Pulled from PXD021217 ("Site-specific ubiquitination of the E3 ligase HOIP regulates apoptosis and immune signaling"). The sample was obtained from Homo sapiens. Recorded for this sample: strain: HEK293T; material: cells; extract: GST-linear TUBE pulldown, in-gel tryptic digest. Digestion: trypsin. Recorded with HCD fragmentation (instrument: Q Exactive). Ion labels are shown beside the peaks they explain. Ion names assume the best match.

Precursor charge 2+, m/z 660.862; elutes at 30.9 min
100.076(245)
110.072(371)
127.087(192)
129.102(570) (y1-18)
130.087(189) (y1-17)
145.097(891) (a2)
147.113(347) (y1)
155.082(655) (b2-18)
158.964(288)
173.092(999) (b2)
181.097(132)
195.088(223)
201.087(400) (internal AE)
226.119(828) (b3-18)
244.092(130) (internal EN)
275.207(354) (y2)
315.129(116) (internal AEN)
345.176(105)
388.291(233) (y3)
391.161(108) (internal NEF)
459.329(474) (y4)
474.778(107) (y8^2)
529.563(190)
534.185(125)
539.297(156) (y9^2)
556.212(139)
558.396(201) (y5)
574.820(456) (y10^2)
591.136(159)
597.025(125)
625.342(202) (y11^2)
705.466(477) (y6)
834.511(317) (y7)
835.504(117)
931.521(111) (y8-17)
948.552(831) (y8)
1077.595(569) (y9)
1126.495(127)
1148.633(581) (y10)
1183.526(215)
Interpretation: ATAENEFVALKK
Match confidence: 90%
Mods: none
Molecular formula: C59H97N15O19
Share of listed intensity explained: 79%
Cleavages seen: 11 of 11
Order taken from the database: none